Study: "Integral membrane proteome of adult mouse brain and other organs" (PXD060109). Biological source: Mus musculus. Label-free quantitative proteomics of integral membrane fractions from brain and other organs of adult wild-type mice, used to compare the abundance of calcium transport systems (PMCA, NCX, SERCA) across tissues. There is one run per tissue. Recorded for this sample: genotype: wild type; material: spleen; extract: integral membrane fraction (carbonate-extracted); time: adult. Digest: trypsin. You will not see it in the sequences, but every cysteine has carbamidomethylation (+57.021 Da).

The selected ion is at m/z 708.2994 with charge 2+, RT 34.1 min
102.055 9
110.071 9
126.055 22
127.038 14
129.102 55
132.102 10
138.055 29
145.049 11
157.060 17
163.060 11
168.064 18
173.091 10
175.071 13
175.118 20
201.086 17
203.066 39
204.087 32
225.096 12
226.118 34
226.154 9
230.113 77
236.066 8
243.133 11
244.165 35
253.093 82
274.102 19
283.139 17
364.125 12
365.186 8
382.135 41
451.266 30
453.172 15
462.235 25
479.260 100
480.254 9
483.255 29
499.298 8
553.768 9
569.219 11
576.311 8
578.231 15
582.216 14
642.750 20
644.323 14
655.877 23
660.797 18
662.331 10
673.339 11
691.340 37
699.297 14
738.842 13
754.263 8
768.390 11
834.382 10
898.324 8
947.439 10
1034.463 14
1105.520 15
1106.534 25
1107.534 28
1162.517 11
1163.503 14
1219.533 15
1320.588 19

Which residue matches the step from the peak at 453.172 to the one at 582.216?
Observed 129.044, residue mass 129.043, matched to glutamate (E).

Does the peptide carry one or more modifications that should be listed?
None to report.

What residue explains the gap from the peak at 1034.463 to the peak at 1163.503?
Delta = 129.040; match: glutamate (E) (residue mass 129.043).

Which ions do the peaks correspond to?
132.102 [y1], 662.331 [y6], 834.382 [y8], 1034.463 [y10], 1163.503 [y11], 253.093 [b2], 382.135 [b3], 453.172 [b4], 582.216 [b5], 754.263 [b7], 898.324 [b9], 578.231 [b11²⁺], 642.750 [b12²⁺], 243.133 [y2-H2O], 644.323 [y6-H2O], 364.125 [b3-H2O], 225.096 [a2], 699.297 [precursor-H2O²⁺], 102.055 [Imm-E], 110.071 [Imm-H]

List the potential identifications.
DHEAEGDSGKEEL (very high)

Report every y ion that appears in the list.
y1, y6, y8, y10 and y11.